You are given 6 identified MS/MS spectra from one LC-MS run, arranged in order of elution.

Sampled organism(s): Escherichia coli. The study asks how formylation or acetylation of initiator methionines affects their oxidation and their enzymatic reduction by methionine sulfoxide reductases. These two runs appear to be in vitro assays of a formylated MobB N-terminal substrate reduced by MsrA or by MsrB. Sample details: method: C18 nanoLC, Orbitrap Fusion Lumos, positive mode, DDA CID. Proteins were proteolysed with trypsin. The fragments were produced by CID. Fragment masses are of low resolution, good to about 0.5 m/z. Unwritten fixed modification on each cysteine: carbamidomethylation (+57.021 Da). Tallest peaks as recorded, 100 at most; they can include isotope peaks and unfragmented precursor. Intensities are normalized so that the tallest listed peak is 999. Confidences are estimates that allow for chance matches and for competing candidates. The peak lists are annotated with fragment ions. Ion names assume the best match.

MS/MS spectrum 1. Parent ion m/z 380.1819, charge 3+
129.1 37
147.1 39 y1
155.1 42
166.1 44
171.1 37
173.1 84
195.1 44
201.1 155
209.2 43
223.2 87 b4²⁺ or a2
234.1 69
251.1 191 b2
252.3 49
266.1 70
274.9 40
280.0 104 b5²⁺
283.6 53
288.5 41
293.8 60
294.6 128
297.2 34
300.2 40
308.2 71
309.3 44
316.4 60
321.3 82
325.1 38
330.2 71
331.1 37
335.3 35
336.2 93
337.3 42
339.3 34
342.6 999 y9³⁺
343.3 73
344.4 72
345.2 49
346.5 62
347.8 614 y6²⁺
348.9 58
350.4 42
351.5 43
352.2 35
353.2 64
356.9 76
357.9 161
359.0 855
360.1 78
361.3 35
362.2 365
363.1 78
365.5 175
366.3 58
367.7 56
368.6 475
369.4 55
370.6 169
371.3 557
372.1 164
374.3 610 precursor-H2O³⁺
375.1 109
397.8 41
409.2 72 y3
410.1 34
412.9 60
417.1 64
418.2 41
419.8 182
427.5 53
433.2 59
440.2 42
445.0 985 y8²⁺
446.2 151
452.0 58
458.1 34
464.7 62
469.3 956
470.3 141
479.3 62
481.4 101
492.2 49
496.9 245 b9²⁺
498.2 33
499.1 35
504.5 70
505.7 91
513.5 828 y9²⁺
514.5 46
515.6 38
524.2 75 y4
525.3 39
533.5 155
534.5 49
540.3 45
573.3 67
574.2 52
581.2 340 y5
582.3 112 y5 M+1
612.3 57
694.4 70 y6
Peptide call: IHGHIGDM(+15.99)DK
Est. probability: 0.99
PTMs: oxidation on M8; Chemical formula: C47H75N15O16S; Order taken from the database: G3-H4, M8-D9

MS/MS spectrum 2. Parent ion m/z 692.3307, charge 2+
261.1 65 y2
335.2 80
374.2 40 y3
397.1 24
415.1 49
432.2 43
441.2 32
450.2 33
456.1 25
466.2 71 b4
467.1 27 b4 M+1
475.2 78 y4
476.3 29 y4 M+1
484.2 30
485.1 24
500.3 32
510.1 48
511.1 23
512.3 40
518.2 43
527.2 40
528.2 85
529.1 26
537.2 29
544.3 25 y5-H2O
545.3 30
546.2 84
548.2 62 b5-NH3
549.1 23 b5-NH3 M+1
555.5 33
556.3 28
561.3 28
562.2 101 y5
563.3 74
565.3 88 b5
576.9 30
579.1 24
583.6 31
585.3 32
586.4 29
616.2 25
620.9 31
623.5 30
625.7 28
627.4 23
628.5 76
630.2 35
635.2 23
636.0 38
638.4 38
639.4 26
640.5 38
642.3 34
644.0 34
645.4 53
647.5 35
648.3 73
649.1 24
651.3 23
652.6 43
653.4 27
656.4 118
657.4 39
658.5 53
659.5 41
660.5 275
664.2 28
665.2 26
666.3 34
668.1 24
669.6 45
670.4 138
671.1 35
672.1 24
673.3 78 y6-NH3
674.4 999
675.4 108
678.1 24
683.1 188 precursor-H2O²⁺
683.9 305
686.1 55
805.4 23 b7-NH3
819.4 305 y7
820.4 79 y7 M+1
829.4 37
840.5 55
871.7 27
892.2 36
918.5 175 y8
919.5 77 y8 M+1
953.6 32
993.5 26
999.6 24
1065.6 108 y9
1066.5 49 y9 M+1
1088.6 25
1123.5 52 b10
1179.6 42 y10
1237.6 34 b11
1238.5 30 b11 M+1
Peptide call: M(+15.99)GNFVEQSTLNK
Est. probability: 0.99
PTMs: oxidation on M1; Chemical formula: C58H94N16O21S; Order taken from the database: M1-G2, E6-Q7

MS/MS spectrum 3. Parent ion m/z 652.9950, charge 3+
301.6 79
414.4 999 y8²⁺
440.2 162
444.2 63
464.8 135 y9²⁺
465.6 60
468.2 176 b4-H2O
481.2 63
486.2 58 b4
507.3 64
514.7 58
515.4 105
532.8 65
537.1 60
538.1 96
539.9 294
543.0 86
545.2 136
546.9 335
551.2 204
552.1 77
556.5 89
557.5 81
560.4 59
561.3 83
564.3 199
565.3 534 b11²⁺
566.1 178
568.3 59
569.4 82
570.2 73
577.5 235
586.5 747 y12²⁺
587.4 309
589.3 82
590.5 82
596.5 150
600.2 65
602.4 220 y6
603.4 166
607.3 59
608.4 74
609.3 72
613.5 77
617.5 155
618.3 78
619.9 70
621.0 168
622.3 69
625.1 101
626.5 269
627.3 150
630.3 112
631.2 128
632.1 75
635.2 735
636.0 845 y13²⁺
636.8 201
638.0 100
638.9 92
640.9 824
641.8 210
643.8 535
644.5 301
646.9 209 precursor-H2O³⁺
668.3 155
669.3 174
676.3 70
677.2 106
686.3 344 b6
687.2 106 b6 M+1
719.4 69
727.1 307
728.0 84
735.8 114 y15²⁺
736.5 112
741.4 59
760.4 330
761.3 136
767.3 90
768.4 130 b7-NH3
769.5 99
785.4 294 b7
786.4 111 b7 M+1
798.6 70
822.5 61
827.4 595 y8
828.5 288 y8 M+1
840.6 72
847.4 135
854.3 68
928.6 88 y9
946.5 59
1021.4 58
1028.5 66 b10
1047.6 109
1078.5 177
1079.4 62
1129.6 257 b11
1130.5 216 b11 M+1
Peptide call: EENITVVGDATPQPSSVGR as its M+1 isotope
Est. probability: 0.90
PTMs: none; Chemical formula: C81H134N24O32; Order taken from the database: E1-I4, T5-V6, G8-A10, P12-Q13, P14-R19

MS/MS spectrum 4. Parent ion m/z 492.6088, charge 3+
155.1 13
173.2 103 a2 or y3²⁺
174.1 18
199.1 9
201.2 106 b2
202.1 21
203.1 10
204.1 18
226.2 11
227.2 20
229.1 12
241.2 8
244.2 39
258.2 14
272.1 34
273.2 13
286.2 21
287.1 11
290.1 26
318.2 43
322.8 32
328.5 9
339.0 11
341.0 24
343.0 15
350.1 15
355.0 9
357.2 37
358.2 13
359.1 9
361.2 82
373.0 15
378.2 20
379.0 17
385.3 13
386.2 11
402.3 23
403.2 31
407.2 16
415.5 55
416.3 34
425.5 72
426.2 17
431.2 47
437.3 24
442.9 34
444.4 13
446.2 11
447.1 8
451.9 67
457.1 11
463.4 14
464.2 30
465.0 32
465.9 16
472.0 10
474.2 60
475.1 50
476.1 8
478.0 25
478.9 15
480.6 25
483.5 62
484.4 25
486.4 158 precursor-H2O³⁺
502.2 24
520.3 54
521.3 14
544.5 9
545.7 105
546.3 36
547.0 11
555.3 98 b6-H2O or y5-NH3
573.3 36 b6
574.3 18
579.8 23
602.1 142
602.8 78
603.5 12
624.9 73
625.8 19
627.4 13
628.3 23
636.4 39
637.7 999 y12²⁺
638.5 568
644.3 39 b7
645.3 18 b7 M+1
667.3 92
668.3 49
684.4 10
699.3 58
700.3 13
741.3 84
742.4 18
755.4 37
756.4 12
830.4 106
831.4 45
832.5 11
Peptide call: AESIGDAMKKVVAR as its M+1 isotope
Est. probability: 0.90
PTMs: none; Chemical formula: C62H111N19O20S; Order taken from the database: A1-E2, S3-D6, M8-R14

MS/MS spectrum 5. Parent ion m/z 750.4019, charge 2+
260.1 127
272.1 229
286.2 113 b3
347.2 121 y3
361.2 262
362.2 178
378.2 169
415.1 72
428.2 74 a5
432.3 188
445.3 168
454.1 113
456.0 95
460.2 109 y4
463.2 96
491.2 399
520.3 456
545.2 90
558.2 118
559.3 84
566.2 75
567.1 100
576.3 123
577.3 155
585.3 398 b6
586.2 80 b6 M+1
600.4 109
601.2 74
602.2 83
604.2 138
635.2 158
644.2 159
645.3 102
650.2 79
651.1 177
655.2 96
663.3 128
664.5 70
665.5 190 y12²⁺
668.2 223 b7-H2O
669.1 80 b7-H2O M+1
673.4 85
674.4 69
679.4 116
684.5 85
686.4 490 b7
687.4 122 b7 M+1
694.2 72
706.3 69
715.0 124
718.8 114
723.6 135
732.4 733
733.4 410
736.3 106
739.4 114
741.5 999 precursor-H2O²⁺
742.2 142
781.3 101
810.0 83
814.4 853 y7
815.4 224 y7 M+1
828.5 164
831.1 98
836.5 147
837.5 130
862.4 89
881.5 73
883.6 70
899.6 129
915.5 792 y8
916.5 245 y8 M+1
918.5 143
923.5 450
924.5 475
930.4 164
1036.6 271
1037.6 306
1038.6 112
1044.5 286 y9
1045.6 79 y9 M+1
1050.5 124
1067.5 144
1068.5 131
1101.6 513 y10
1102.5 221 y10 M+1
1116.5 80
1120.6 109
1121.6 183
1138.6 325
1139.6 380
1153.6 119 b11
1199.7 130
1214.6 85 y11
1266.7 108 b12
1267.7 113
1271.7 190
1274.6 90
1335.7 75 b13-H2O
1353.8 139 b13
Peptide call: GIDLGETPEQILSK
Est. probability: 0.99
PTMs: none; Chemical formula: C65H110N16O24; Order taken from the database: G1-I2, P8-Q10

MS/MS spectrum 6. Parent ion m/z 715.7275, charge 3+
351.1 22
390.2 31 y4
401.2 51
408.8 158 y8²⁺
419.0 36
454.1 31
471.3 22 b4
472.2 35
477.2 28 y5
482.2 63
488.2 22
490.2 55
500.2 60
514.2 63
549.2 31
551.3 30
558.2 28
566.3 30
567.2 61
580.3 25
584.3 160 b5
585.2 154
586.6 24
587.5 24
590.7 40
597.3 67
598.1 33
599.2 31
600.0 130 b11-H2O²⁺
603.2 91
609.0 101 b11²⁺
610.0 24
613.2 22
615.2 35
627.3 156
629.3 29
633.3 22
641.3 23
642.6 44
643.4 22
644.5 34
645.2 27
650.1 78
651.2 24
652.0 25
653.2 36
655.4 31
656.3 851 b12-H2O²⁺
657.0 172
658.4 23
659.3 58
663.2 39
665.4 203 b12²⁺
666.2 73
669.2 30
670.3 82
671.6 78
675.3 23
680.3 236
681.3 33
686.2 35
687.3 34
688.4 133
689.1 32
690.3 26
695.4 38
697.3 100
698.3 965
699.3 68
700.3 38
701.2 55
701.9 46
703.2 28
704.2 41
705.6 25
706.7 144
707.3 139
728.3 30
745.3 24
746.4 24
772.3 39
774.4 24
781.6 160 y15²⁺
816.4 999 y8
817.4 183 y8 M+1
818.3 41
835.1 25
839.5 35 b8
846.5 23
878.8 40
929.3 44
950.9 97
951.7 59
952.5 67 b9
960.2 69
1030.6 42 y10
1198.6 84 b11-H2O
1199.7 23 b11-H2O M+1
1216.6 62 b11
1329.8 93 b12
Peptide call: LIEDIPTGIYTIPEISSVGK
Est. probability: 0.99
PTMs: none; Chemical formula: C98H161N21O32; Order taken from the database: L1-D4, P6-G8, P13-I15, S17-K20